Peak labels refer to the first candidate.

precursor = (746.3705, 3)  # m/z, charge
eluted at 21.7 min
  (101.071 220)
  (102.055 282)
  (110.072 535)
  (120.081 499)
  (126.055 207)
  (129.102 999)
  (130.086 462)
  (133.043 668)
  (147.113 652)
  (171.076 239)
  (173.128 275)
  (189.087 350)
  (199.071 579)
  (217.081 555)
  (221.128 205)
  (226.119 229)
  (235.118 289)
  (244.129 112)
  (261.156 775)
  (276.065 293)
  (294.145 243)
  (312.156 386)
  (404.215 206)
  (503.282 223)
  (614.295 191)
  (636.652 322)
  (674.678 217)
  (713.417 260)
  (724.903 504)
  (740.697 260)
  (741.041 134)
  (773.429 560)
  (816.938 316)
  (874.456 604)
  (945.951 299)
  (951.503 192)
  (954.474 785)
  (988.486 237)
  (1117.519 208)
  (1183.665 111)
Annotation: Q immonium at 101.07, a1 at 102.06, H immonium at 110.07, y1-H2O at 129.10, y1-NH3 at 130.09, C(cam) immonium at 133.04, y1 at 147.11, a2 at 189.09, b2-H2O at 199.07, b2 at 217.08, PH internal at 235.12, y2-NH3 at 244.13, y2 at 261.16, C[Carbamidomethyl]D internal at 276.07, b3-H2O at 312.16, y4 at 503.28, y16^3 at 636.65, y6 at 713.42, y12^2 at 724.90, p-NH3^3 at 740.70, y13^2 at 773.43, y14^2 at 816.94, y15^2 at 874.46, y16-NH3^2 at 945.95, y16^2 at 954.47, y10 at 1183.67
Candidate: ESLC[Carbamidomethyl]DSPHQNLSRPLLENK (firm)
Molecular formula: C93H153N29O33S
Monoisotopic mass: 2236.0906 Da
Precursor mass error: -0.4 ppm
Intensity explained: 78%
Species: Homo sapiens

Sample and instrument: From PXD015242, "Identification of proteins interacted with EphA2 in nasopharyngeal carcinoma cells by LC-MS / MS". Species: Homo sapiens. Experimental condition: strain: 5-8F nasopharyngeal carcinoma cell line; material: cell lysate; health: nasopharyngeal carcinoma; extract: anti-EphA2 co-immunoprecipitate, SDS-PAGE in-gel tryptic digest. Cleaved with trypsin. MS instrument: Q Exactive | fragmentation: HCD.